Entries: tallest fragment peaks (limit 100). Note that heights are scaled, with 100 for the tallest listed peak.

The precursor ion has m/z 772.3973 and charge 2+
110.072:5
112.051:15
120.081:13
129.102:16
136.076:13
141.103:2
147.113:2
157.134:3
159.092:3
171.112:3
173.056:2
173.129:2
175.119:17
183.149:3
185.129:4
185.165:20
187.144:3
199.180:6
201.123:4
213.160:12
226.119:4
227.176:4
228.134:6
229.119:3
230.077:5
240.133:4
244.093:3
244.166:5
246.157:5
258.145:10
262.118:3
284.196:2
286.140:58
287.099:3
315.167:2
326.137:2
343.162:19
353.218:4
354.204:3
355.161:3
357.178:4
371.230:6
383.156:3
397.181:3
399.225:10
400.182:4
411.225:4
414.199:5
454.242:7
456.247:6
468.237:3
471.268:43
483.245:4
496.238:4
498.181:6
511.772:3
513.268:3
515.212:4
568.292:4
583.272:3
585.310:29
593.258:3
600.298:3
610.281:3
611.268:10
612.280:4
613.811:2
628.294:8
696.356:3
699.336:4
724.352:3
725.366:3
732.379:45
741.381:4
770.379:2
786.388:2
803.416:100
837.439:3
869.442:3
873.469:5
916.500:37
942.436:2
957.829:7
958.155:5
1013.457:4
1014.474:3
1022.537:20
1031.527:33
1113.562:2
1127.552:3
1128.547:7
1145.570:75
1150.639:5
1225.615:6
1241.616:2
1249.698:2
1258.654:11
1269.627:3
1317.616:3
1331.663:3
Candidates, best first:
- GDIINDLAFNPQAR, very strong, 99%
Elemental formula: C67H106N20O22; Matched intensity: 69%; Backbone bonds with an ion: 11 of 13; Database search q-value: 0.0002; Order taken from the database: G1-D2, P11-Q12
Fragment annotation:
120.08 → F immonium
157.13 → internal-LA-CO
173.06 → b2+
175.12 → y1+
185.13 → internal-LA
199.18 → internal-II-CO
201.12 → internal-DI-CO
226.12 → internal-PQ
227.18 → internal-II
228.13 → internal-IN
229.12 → internal-DI
230.08 → internal-ND
246.16 → y2+
258.15 → a3+
262.12 → internal-FN
286.14 → b3+
343.16 → internal-IND
371.23 → a4+
399.23 → b4+
414.20 → internal-NDLA
454.24 → y4-NH3+
456.25 → internal-DIIN
471.27 → y4+
496.24 → b5-NH3+
513.27 → b5+
585.31 → y5+
600.30 → a6+
610.28 → b6-H2O+
611.27 → b6-NH3+
628.29 → b6+
724.35 → b7-NH3+
732.38 → y6+
741.38 → b7+
786.39 → y7-NH3+
803.42 → y7+
916.50 → y8+
1031.53 → y9+
1127.55 → y10-H2O+
1128.55 → y10-NH3+
1145.57 → y10+
1258.65 → y11+

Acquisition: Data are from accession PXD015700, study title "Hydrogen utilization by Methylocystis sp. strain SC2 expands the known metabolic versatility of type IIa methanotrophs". This one is from Methylocystis hydrogenophila. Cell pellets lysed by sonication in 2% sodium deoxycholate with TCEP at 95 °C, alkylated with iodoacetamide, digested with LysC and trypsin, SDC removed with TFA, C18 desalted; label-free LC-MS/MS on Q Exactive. Digested with trypsin. The peptides were measured on Q Exactive.